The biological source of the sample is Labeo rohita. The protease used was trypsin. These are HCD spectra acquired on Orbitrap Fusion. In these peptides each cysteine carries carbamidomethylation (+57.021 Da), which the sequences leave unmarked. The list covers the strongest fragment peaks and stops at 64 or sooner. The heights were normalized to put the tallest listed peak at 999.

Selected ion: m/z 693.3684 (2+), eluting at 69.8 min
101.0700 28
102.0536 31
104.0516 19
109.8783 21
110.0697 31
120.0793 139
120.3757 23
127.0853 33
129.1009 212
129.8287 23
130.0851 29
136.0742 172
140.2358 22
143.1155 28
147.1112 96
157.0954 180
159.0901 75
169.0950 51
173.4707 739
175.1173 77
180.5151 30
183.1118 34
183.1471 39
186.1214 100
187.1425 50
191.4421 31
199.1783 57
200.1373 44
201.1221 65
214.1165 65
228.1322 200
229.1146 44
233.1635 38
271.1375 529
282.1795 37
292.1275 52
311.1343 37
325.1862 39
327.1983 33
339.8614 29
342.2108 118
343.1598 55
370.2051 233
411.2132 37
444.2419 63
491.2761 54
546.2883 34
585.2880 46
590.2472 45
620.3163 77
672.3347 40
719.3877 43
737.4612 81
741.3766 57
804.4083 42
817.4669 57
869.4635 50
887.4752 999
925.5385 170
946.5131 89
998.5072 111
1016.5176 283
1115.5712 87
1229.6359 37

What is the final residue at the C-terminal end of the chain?
Lysine [K].

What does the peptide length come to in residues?
Peptide length = 13 residues.

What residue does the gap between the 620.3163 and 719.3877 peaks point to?
The distance between the peaks is 99.0714, which fits the residue mass of valine (V), 99.0684.

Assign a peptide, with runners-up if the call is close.
(+43.01)-LNVEPAVETSGVK
Match probability: 90%

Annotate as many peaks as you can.
887.4752: y9+
271.1375: b2+
1016.5176: y10+
370.2051: b3+
129.1009: a1+
157.0954: b1+
342.2108: a3+
998.5072: y10-H2O+
186.1214: internal-NV-CO
147.1112: y1+
620.3163: y6+
201.1221: internal-VE-CO
214.1165: internal-NV
444.2419: y9++
343.1598: internal-NVE
491.2761: y5+
169.0950: internal-PA
869.4635: y9-H2O+
229.1146: internal-VE
719.3877: y7+
1229.6359: y12+
102.0536: imm(E)
130.0851: y1-NH3+